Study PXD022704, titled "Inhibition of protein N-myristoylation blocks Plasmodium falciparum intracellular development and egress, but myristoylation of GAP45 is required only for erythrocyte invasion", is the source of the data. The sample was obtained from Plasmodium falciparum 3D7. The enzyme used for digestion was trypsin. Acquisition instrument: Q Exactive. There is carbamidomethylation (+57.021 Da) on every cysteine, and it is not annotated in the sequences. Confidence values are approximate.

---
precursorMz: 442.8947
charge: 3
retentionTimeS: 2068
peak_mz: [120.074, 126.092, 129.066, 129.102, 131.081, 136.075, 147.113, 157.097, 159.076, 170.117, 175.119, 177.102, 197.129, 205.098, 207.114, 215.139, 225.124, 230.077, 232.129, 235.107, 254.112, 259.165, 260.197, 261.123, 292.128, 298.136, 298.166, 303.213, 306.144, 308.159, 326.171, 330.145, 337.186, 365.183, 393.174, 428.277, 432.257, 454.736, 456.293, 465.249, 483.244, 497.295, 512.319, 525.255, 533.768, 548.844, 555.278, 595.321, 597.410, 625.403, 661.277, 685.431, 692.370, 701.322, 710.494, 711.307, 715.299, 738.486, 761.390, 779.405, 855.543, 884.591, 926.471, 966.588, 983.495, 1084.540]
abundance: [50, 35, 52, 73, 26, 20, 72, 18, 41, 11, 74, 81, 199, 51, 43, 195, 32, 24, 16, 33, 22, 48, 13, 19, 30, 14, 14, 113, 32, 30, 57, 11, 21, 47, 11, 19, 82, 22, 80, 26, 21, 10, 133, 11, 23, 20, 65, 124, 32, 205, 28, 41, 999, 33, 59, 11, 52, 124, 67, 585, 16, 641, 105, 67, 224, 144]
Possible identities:
- EITGFSPYEKR - very strong, 99%
PTMs: none; Theoretical neutral mass: 1325.6616 Da; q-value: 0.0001; Protein's organism: Plasmodium falciparum; Observed mass: 1325.662 Da; Residues whose order the peaks leave open: E1-I2
Fragment assignments:
- internal TG-28, 131.081
- Y immonium, 136.075
- internal TG, 159.076
- y1, 175.119
- internal GF-28, 177.102
- internal GF, 205.098
- internal FS-28, 207.114
- a2, 215.139
- b2-18, 225.124
- internal FS, 235.107
- internal PY, 261.123
- internal GFS, 292.128
- y4(2+), 298.166
- y2, 303.213
- internal TGF, 306.144
- b3-18, 326.171
- internal TGFS, 393.174
- y3, 432.257
- y7-18(2+), 454.736
- y8-18(2+), 483.244
- y9-18(2+), 533.768
- y4, 595.321
- y5, 692.370
- y6-18, 761.390
- y6, 779.405
- y7, 926.471
- y8, 983.495
- y9, 1084.540